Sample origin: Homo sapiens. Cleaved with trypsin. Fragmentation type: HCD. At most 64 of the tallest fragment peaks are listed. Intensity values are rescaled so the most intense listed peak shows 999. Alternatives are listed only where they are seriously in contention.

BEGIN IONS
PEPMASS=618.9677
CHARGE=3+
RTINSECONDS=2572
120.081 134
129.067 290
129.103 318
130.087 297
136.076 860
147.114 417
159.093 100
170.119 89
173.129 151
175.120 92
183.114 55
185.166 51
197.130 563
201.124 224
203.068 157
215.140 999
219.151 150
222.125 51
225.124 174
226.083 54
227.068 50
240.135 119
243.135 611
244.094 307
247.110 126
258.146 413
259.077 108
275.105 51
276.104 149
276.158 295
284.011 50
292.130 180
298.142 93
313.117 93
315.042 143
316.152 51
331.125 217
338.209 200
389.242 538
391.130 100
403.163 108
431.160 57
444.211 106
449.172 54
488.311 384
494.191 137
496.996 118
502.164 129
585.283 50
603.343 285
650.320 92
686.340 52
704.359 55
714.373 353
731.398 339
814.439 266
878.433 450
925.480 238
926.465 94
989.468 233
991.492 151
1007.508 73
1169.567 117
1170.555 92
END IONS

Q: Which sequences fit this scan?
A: EILSDQYQM(ox)QDVLEK
Certainty: 99%

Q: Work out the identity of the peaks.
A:
- 129.103: y1-H2O
- 130.087: y1-NH3
- 136.076: immonium Y
- 147.114: y1
- 173.129: LS-CO internal
- 183.114: LS-H2O internal
- 201.124: LS internal
- 203.068: SD internal
- 215.140: a2
- 225.124: b2-H2O
- 243.135: b2
- 244.094: DQ internal
- 258.146: y2-H2O
- 276.104: QM(ox) internal
- 276.158: y2
- 292.130: QY internal
- 298.142: LSD-H2O internal
- 313.117: SDQ-H2O internal
- 316.152: LSD internal
- 331.125: SDQ internal
- 338.209: b3-H2O
- 389.242: y3
- 391.130: M(ox)QD internal
- 444.211: LSDQ internal
- 488.311: y4
- 494.191: SDQY internal
- 585.283: y9 2+
- 603.343: y5
- 686.340: b6
- 714.373: y6-NH3
- 731.398: y6
- 814.439: y7-CH4SO
- 878.433: y7
- 989.468: y8-NH3
- 1169.567: y9

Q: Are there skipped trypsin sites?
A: No.

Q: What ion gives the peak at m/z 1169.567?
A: The ion y9 accounts for m/z 1169.567: the last 9 residues (YQMQDVLEK), charge 1+.